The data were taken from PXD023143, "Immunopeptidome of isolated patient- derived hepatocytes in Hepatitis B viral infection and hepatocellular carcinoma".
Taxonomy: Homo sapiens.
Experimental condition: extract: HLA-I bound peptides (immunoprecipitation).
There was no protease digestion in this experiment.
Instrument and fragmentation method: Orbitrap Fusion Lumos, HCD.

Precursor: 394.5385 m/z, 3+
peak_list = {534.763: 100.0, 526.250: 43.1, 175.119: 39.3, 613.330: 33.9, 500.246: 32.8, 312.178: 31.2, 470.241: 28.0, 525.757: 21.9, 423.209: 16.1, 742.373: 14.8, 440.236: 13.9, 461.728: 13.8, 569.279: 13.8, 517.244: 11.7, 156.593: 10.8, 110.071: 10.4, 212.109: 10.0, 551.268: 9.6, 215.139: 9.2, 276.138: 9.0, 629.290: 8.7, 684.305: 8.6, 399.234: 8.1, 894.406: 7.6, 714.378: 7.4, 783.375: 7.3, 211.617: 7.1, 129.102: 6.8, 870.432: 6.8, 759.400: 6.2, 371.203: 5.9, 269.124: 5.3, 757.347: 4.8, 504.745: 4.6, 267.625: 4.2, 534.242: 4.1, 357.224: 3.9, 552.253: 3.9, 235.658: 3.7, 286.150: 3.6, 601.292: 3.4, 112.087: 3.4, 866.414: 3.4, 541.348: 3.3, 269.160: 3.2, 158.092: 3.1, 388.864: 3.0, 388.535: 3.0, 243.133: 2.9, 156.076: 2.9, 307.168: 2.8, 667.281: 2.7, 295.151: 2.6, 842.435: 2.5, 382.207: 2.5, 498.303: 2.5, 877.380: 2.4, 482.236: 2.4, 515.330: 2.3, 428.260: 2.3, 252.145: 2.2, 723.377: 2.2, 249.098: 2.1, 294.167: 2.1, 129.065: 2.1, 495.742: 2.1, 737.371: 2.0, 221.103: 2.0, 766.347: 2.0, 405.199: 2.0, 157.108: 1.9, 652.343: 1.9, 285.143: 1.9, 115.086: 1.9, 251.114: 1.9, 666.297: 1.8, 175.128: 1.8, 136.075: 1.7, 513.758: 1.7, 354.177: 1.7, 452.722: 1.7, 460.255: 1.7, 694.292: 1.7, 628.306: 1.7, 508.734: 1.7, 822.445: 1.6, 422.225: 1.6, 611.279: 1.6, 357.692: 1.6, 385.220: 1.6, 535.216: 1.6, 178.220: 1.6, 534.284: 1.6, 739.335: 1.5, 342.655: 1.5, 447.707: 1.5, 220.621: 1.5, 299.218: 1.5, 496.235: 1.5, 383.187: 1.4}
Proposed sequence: LERVDEQHR - very strong
Monoisotopic mass: 1180.5949 Da; Cleavages seen: 8 of 8; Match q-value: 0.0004; Taxon: Homo sapiens; Observed mass: 1180.594 Da; Order not fixed by the main ion series: none
Ion assignments: immonium H at 110.071, immonium R-NH3 at 112.087, y2 2+ at 156.593, y1-H2O at 157.108, y1-NH3 at 158.092, y1 at 175.119, y3-NH3 2+ at 212.109, a2 at 215.139, y3 2+ at 220.621, b2 at 243.133, y4-H2O 2+ at 276.138, y4 2+ at 285.143, ER internal at 286.150, y2-H2O at 294.167, y2-NH3 at 295.151, b5 2+ at 307.168, y2 at 312.178, y5 2+ at 342.655, RVD internal at 371.203, b3-NH3 at 382.207, y6-H2O 2+ at 383.187, ERV internal at 385.220, precursor-H2O 3+ at 388.535, precursor-NH3 3+ at 388.864, b3 at 399.234, y3-H2O at 422.225, y3-NH3 at 423.209, y3 at 440.236, y7-NH3 2+ at 461.728, y7 2+ at 470.241, b4 at 498.303, ERVD internal at 500.246, y8-H2O 2+ at 525.757, y8-NH3 2+ at 526.250, y8 2+ at 534.763, y4-H2O at 551.268, y4-NH3 at 552.253, y4 at 569.279, b5 at 613.330, y5-H2O at 666.297, y5-NH3 at 667.281, y5 at 684.305, a6 at 714.378, b6 at 742.373, y6-NH3 at 766.347, y6 at 783.375, a7 at 842.435, b7 at 870.432